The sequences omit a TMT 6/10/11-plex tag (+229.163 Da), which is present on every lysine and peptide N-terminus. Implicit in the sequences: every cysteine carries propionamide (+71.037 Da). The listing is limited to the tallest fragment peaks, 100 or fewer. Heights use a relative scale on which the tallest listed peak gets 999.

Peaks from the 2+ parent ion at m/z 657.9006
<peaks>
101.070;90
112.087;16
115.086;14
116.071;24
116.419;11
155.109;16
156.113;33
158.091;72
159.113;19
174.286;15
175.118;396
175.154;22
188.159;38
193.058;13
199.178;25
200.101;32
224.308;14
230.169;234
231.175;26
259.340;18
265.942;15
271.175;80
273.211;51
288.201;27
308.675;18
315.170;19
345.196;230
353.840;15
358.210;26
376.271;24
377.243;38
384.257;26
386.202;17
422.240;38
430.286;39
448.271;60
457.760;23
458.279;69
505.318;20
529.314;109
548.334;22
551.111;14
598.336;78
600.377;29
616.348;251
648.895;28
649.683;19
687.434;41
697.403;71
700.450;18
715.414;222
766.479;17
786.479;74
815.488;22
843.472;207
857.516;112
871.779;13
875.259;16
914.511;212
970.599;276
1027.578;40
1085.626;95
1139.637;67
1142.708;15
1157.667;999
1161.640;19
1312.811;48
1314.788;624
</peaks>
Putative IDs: {"DLASVQALLR": "99%"}
Molecular formula: C55[13C]4H104N15[15N]O17; Precursor error: -0.3 ppm; Intensity explained: 63%; Precursor neutral mass: 1313.787 Da
What each peak is:
101.070: immonium Q
112.087: immonium R-NH3
158.091: y1-NH3
175.118: y1
200.101: QA internal
230.169: tag ion
271.175: y2-NH3
288.201: y2
345.196: b1
384.257: y3-NH3
386.202: ASVQ internal
430.286: a2
458.279: b2
529.314: b3
598.336: b4-H2O
600.377: y5
616.348: b4
648.895: parent-H2O^2
697.403: b5-H2O
715.414: b5
786.479: y7
843.472: b6
857.516: y8
914.511: b7
970.599: y9
1314.788: parent

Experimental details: Derived from Mus musculus. Conditions of this sample: material: brain myelin; mixed conditions: wild type and FA2H knockout at 6, 13 and 17 months. Enzyme: trypsin. MS/MS acquired on LTQ Orbitrap Velos. Processing: isotope clusters collapsed and converted to charge 1; other peaks left as measured.